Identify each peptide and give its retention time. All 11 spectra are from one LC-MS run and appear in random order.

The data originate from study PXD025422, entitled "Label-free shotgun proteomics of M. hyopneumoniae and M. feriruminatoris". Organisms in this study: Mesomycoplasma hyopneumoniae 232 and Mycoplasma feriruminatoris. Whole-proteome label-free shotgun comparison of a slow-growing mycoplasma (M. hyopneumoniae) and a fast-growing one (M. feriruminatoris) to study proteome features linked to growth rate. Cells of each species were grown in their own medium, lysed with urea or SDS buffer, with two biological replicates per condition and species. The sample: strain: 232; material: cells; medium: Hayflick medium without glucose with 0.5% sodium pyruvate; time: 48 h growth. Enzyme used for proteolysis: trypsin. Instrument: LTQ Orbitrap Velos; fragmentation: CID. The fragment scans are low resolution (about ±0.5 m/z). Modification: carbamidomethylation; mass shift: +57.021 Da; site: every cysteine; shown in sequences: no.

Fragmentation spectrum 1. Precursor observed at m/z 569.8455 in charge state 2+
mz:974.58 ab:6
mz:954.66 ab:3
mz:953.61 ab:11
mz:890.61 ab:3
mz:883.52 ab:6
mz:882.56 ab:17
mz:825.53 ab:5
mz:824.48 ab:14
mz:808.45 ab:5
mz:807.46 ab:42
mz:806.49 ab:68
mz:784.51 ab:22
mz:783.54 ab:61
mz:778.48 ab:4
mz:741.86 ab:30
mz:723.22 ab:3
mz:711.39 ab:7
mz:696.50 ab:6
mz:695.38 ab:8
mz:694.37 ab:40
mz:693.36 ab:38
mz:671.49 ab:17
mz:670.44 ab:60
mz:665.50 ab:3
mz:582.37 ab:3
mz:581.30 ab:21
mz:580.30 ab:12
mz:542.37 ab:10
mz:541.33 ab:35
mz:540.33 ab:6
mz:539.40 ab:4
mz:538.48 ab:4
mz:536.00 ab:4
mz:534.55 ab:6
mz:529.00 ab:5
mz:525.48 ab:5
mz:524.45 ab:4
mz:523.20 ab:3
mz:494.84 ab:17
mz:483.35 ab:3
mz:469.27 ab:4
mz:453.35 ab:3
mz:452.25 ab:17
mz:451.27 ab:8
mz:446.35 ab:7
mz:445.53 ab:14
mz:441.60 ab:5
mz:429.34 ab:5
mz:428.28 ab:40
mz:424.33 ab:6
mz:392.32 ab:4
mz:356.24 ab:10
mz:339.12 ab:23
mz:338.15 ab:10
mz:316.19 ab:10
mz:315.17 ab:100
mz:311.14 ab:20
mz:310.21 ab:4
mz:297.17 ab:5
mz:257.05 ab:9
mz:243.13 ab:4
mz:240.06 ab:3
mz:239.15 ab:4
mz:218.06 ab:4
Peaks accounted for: y2 (218.06) | b3-H2O (239.15) | b3 (257.05) | y3-H2O (297.17) | y3 (315.17) | b4-H2O (338.15) | b4-NH3 (339.12) | b4 (356.24) | y7(2+) (392.32) | y4 (428.28) | y4 13C (429.34) | b5-H2O (451.27) | b5-NH3 (452.25) | b5-NH3 13C (453.35) | b5 (469.27) | y5 (541.33) | y5 13C (542.37) | b6-H2O (580.30) | b6-NH3 (581.30) | b6-NH3 13C (582.37) | y6 (670.44) | y6 13C (671.49) | b7-H2O (693.36) | b7-NH3 (694.37) | b7-NH3 13C (695.38) | b7 (711.39) | y7 (783.54) | y7 13C (784.51) | b8-H2O (806.49) | b8-H2O 13C (807.46) | b8 (824.48) | b8 13C (825.53) | y8 (882.56) | y8 13C (883.52) | y9 (953.61) | y9 13C (954.66) | b10-H2O (974.58)
Call: QGAVLELIPAK
Certainty: confident, 99%
RT (min): 71.6

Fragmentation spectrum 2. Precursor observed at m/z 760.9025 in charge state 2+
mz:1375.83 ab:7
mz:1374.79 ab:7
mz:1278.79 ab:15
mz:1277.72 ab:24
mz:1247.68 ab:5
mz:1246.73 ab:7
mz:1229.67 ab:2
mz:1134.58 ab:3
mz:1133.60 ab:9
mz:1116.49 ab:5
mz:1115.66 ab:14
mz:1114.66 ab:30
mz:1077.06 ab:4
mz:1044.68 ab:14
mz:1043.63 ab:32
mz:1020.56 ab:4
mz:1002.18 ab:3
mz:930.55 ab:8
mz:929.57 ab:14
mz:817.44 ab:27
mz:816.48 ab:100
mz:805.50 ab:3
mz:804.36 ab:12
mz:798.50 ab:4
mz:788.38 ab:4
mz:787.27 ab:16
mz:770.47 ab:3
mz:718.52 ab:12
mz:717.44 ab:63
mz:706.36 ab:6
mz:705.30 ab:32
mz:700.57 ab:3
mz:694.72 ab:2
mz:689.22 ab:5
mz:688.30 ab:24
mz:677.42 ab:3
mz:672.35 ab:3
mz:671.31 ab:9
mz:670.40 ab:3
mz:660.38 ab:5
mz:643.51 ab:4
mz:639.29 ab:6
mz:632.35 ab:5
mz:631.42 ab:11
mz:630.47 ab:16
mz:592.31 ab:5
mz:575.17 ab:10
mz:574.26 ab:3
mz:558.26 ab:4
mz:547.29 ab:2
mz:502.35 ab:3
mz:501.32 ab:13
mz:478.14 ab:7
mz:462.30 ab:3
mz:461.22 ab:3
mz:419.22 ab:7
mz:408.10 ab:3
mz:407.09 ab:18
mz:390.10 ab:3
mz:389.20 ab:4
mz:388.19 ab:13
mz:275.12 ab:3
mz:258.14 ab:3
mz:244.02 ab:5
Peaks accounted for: b2 (244.02) | y2-NH3 (258.14) | y2 (275.12) | y3 (388.19) | b3 (407.09) | b3 13C (408.10) | b4-NH3 (461.22) | b4 (478.14) | y4 (501.32) | y4 13C (502.35) | b5-H2O (574.26) | b5-NH3 (575.17) | b5 (592.31) | y5 (630.47) | a6 (677.42) | b6-NH3 (688.30) | b6-NH3 13C (689.22) | b6 (705.30) | b6 13C (706.36) | y6 (717.44) | y6 13C (718.52) | b7-NH3 (787.27) | b7-NH3 13C (788.38) | y7-H2O (798.50) | b7 (804.36) | b7 13C (805.50) | y7 (816.48) | y7 13C (817.44) | y8 (929.57) | y8 13C (930.55) | b9 (1020.56) | y9 (1043.63) | y9 13C (1044.68) | y10 (1114.66) | y10 13C (1115.66) | b10 (1133.60) | b10 13C (1134.58) | b11-NH3 (1229.67) | b11 (1246.73) | b11 13C (1247.68) | y11 (1277.72) | y11 13C (1278.79) | b12 (1374.79) | b12 13C (1375.83)
Call: NEYANIVSEIIQK
Certainty: confident, 99%
RT (min): 94.2

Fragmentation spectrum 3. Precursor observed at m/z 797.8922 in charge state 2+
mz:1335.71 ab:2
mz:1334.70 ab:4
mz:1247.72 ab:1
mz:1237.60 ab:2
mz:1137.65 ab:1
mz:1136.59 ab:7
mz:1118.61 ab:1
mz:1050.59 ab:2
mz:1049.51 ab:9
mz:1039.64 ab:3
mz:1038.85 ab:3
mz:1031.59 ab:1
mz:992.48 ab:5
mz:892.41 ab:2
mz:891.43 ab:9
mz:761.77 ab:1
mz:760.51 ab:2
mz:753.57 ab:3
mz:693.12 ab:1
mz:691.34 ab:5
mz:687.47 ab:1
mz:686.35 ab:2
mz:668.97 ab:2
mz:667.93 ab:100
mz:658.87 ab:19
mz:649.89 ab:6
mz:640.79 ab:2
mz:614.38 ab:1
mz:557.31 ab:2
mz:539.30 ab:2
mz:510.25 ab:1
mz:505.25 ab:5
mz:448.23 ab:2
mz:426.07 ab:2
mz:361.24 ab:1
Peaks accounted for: y3 (361.24) | y4 (448.23) | y5 (505.25) | y13-H2O(2+) (658.87) | y13(2+) (667.93) | b7-H2O (686.35) | b7-H2O 13C (687.47) | y6 (691.34) | y8 (891.43) | y8 13C (892.41) | y9 (992.48) | y10 (1049.51) | y10 13C (1050.59) | y11 (1136.59) | y11 13C (1137.65) | y13 (1334.70) | y13 13C (1335.71)
Call: EMPTSGTISWGSTIK
Certainty: confident, 99%
RT (min): 72.1

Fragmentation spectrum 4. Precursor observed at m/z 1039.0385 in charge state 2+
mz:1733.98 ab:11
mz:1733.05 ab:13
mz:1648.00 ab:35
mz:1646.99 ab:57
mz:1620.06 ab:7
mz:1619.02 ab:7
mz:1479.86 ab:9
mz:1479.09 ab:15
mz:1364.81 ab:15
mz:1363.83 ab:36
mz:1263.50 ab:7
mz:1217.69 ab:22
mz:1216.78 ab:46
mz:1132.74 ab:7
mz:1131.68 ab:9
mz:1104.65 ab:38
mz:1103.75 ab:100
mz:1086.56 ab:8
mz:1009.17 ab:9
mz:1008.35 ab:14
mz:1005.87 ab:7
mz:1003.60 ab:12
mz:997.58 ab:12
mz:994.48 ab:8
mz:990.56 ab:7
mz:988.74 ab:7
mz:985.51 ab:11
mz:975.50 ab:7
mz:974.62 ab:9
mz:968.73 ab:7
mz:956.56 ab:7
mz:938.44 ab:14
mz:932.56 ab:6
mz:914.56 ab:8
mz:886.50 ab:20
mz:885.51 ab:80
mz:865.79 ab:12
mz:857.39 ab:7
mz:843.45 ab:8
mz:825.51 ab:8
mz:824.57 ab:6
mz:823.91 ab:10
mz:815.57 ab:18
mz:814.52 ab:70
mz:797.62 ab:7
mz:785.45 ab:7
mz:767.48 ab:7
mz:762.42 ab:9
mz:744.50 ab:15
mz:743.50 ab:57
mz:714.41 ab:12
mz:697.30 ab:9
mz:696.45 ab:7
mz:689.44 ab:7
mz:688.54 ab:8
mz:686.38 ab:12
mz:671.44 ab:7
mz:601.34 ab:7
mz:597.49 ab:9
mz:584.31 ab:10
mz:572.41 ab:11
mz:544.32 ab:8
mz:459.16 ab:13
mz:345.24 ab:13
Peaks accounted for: y3 (345.24) | y4 (459.16) | y5 (572.41) | y6 or a7 (686.38) | b7-H2O (696.45) | b7 (714.41) | y7 (743.50) | y7 13C (744.50) | y8-NH3 (797.62) | y8 (814.52) | y8 13C (815.57) | y16(2+) (823.91) | b8-H2O (843.45) | y17-H2O(2+) (865.79) | y9 (885.51) | y9 13C (886.50) | b9-H2O (956.56) | b9 (974.62) | y11-NH3 (1086.56) | y11 (1103.75) | y11 13C (1104.65) | y12 (1216.78) | y12 13C (1217.69) | b12 (1263.50) | y13 (1363.83) | y13 13C (1364.81) | y14 (1479.09) | b16 (1619.02) | b16 13C (1620.06) | y16 (1646.99) | y16 13C (1648.00) | b17 (1733.05) | b17 13C (1733.98)
Call: LESTPADFLAFAAGNLNPTK
Certainty: confident, 99%
RT (min): 108.4

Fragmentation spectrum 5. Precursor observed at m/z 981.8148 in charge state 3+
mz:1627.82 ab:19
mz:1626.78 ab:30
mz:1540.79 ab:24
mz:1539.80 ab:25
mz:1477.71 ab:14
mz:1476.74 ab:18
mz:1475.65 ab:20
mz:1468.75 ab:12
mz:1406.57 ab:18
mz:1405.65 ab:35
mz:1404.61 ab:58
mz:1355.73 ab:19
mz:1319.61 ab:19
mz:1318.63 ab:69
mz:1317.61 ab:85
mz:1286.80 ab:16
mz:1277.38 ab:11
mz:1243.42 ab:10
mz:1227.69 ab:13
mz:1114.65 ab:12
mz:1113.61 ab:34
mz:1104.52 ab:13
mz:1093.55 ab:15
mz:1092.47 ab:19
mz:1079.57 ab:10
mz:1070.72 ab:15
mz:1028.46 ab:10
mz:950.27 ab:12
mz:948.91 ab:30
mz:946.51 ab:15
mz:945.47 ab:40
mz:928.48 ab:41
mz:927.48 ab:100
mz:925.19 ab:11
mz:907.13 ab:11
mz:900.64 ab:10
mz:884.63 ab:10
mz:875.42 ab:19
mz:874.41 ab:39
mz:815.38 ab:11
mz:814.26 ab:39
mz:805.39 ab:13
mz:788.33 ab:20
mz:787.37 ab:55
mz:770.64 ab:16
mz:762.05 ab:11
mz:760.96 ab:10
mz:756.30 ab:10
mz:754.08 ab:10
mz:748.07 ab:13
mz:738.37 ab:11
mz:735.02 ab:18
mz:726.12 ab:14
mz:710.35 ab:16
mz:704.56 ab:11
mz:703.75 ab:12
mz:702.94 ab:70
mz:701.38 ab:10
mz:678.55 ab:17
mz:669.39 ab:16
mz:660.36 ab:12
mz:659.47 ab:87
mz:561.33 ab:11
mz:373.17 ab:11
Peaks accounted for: y3 (373.17) | y5 (561.33) | y12(2+) (659.47) | b11(2+) (678.55) | b6 (701.38) | y13(2+) (702.94) | b12(2+) (735.02) | y14(2+) (738.37) | b13(2+) (770.64) | y7 (787.37) | y7 13C (788.33) | b14-NH3(2+) or b14-H2O(2+) (805.39) | b14(2+) or b7 (814.26) | y8 (874.41) | y8 13C (875.42) | b8 (927.48) | b8 13C (928.48) | y9 (945.47) | y9 13C (946.51) | y10 (1092.47) | y10 13C (1093.55) | b9 (1113.61) | b9 13C (1114.65) | b10 (1227.69) | y12 (1317.61) | y12 13C (1318.63) | b11 (1355.73) | y13 (1404.61) | y13 13C (1405.65) | b12 (1468.75) | y14 (1475.65) | y14 13C (1476.74) | b13 (1539.80) | b13 13C (1540.79) | b14 (1626.78) | b14 13C (1627.82)
Call: TEREGQLIWNQLASPQM[Oxidation]ASPETSPEK
Certainty: confident, 99%
RT (min): 73.8

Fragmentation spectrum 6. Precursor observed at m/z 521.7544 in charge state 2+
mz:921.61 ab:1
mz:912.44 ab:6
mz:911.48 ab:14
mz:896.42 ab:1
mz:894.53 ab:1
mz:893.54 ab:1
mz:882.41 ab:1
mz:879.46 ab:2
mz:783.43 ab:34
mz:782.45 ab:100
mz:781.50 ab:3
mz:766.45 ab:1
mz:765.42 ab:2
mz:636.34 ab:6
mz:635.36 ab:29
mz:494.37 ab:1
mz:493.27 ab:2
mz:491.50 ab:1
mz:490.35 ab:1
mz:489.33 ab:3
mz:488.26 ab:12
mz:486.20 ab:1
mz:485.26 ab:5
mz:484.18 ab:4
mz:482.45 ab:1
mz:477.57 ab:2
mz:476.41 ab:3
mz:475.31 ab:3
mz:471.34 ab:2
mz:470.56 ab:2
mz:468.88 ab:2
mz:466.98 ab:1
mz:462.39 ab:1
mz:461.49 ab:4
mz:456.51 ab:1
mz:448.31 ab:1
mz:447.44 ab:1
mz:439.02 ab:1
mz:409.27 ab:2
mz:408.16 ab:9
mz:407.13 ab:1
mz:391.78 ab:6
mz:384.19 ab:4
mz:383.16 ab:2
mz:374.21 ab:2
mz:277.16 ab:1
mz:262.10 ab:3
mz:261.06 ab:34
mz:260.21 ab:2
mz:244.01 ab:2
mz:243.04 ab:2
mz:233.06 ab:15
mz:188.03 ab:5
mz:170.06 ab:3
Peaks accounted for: a2 (233.06) | b2-H2O (243.04) | y2 (260.21) | b2 (261.06) | y3 (374.21) | y6(2+) (391.78) | b3 (408.16) | b3 13C (409.27) | y4-NH3 (471.34) | y4 (488.26) | y4 13C (489.33) | y5 (635.36) | y5 13C (636.34) | y6 (782.45) | y6 13C (783.43) | y7 (911.48) | y7 13C (912.44)
Call: MEFFNNLK
Certainty: confident, 99%
RT (min): 74.1

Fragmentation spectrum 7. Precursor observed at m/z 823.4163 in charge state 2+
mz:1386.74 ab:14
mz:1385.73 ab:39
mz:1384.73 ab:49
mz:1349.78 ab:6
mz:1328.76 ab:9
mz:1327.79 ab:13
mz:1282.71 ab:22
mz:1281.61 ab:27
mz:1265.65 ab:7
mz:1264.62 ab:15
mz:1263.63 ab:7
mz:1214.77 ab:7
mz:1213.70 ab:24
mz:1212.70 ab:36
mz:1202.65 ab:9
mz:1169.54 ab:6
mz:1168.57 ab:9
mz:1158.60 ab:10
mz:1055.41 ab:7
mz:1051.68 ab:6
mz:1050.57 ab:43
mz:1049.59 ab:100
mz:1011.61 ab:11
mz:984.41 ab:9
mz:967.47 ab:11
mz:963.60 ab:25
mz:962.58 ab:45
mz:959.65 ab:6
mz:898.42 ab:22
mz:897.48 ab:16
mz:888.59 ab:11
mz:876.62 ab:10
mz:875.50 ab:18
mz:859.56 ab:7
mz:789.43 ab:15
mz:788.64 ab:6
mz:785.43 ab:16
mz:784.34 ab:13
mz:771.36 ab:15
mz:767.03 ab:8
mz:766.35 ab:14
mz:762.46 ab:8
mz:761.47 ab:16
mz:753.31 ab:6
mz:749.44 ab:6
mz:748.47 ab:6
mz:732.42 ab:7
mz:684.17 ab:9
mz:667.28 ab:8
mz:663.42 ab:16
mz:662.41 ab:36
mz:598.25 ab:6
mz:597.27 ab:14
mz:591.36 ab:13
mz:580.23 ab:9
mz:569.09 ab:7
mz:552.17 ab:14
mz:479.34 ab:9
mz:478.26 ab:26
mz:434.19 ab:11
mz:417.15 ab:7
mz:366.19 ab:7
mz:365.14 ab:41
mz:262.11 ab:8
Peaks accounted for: b2 (262.11) | y3 (365.14) | y3 13C (366.19) | b4-NH3 (417.15) | b4 (434.19) | y4 (478.26) | y4 13C (479.34) | a5 (569.09) | b5-NH3 (580.23) | y5 (591.36) | b5 (597.27) | b5 13C (598.25) | y6 (662.41) | y6 13C (663.42) | b6-NH3 (667.28) | b6 (684.17) | b7-H2O (753.31) | y7 (761.47) | y7 13C (762.46) | y14(2+) (766.35) | b7 (771.36) | y8 (875.50) | y8 13C (876.62) | y9 (962.58) | y9 13C (963.60) | b9-NH3 (967.47) | b9 (984.41) | y10 (1049.59) | y10 13C (1050.57) | b10 (1055.41) | b11 (1168.57) | b11 13C (1169.54) | y11 (1212.70) | y11 13C (1213.70) | b12-H2O (1263.63) | b12-NH3 (1264.62) | b12-NH3 13C (1265.65) | b12 (1281.61) | b12 13C (1282.71) | y12 (1327.79) | y12 13C (1328.76) | y13 (1384.73) | y13 13C (1385.73)
Call: NFGDYSSNVALIFAK
Certainty: confident, 99%
RT (min): 94.3

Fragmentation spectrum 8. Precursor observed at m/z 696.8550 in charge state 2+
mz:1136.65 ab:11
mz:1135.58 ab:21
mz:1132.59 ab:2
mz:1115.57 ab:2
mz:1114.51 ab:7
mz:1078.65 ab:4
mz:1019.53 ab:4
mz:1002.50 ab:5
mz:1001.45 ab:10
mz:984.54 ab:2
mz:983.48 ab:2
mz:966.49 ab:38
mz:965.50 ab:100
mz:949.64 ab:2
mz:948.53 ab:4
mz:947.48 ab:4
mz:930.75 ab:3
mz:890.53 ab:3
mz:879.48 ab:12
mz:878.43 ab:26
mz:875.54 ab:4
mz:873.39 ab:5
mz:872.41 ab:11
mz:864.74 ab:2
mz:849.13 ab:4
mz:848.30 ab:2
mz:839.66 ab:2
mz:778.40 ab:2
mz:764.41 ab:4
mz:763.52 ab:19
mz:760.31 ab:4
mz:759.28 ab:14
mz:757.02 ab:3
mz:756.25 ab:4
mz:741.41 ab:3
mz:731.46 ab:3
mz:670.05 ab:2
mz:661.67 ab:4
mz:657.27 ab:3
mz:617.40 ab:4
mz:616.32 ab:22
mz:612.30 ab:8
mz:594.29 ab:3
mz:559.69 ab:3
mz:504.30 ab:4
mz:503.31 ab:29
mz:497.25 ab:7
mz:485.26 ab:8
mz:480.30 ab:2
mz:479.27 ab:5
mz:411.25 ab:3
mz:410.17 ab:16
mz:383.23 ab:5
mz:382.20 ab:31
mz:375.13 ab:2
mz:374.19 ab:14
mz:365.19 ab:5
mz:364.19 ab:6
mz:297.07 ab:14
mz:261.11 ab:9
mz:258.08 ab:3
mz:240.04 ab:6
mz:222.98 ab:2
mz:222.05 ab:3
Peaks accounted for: b2-H2O (240.04) | b2 (258.08) | y2 (261.11) | b3-H2O (297.07) | y3 (374.19) | y3 13C (375.13) | y6(2+) (382.20) | b4-H2O (410.17) | y4-H2O (485.26) | b5-H2O (497.25) | y4 (503.31) | y4 13C (504.30) | b6-H2O (612.30) | y5 (616.32) | y5 13C (617.40) | b7-H2O (759.28) | y6 (763.52) | y6 13C (764.41) | b8-H2O (872.41) | y7 (878.43) | y7 13C (879.48) | b8 (890.53) | y8-H2O (947.48) | y8 (965.50) | y8 13C (966.49) | b9-H2O (1001.45) | b9 (1019.53) | y9 (1078.65) | b10-H2O (1114.51) | b10 (1132.59) | y10 (1135.58) | y10 13C (1136.65)
Call: EQGISDFLEINK
Certainty: confident, 99%
RT (min): 81.6

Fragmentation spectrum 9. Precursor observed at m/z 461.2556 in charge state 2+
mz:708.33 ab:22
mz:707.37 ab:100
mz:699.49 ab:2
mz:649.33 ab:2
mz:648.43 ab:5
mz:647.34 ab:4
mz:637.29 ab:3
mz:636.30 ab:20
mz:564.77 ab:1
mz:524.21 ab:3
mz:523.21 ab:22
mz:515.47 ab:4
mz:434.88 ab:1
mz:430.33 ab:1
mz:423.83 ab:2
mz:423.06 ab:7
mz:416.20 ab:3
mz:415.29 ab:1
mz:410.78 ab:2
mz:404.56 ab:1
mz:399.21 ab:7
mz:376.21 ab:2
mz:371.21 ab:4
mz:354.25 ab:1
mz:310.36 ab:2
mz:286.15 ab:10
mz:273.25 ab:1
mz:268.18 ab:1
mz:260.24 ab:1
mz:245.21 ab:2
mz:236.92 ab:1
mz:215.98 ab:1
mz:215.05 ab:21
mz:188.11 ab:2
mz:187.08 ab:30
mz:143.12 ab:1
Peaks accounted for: a2 (187.08) | b2 (215.05) | y2-NH3 (245.21) | b3 (286.15) | a4 (371.21) | y3 (376.21) | b4 (399.21) | y4 (523.21) | y4 13C (524.21) | y5 (636.30) | y5 13C (637.29) | y6 (707.37) | y6 13C (708.33)
Call: TLAIFNDK
Certainty: confident, 99%
RT (min): 63.8

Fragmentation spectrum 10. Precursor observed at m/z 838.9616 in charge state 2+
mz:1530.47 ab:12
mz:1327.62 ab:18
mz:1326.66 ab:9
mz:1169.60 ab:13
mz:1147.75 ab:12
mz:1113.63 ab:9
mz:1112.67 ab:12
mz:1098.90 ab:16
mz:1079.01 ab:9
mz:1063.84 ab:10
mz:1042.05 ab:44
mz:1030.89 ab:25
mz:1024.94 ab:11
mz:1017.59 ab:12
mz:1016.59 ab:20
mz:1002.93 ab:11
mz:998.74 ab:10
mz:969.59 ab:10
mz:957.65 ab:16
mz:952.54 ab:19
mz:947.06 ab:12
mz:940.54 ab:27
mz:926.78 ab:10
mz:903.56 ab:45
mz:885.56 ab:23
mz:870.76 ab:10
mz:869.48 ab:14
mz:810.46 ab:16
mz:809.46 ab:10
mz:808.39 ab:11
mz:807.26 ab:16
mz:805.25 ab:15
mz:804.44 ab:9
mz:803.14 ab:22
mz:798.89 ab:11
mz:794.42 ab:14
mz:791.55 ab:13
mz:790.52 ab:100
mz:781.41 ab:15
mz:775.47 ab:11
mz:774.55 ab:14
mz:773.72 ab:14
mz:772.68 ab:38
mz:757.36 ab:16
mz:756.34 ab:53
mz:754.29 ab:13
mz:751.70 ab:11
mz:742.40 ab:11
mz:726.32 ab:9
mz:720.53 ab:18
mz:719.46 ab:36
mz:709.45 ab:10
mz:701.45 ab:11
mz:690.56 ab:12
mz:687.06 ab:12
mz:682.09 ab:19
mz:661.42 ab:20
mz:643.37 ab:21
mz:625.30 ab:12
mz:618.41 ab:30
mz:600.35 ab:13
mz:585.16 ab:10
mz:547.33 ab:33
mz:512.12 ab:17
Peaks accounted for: y5 (547.33) | y6-H2O (600.35) | y6 (618.41) | b6-H2O (643.37) | b6 (661.42) | y7-H2O (701.45) | y7 (719.46) | y7 13C (720.53) | b7-H2O (756.34) | b7-H2O 13C (757.36) | y8 (790.52) | y8 13C (791.55) | b8-H2O (869.48) | y9-H2O (885.56) | y9 (903.56) | b9-H2O (940.54) | y10 (1016.59) | y10 13C (1017.59) | b11-H2O (1112.67) | b11-H2O 13C (1113.63) | y11 (1147.75)
Call: SISELMILATATIGEK
Certainty: confident, 99%
RT (min): 113.1

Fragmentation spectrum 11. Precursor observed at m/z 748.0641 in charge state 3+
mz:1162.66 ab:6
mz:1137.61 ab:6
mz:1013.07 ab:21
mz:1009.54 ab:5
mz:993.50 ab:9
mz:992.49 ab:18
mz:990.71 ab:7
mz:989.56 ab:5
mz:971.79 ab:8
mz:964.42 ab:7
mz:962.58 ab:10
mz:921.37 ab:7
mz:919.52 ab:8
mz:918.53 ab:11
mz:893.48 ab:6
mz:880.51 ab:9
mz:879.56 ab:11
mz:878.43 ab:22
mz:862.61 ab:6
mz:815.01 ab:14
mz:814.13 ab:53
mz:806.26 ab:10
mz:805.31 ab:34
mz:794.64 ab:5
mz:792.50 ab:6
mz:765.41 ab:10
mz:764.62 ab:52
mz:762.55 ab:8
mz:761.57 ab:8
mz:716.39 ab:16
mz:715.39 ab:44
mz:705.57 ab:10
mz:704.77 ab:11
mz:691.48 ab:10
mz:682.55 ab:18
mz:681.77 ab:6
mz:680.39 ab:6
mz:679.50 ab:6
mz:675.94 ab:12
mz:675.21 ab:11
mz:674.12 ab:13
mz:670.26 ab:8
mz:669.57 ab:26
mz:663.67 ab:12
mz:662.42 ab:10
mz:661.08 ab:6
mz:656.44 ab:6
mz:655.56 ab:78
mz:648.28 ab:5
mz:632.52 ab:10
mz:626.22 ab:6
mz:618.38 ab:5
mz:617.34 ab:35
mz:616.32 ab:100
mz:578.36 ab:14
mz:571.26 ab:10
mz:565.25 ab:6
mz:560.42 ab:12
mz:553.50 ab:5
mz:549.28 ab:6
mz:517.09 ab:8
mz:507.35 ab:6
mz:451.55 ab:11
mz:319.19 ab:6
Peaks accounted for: y3 (319.19) | b12-H2O(2+) (560.42) | b6 (571.26) | y6 (616.32) | y6 13C (617.34) | y12(2+) (632.52) | b14-H2O(2+) (674.12) | y7 (715.39) | y7 13C (716.39) | b15(2+) (764.62) | b16-H2O(2+) (805.31) | b16(2+) (814.13) | y8 (878.43) | y8 13C (879.56) | b19(2+) (962.58) | y9 (992.49) | y9 13C (993.50) | b12 (1137.61) | y11 (1162.66)
Call: FAPPGTPVIVTGLNYVPEAGDK
Certainty: confident, 99%
RT (min): 88.8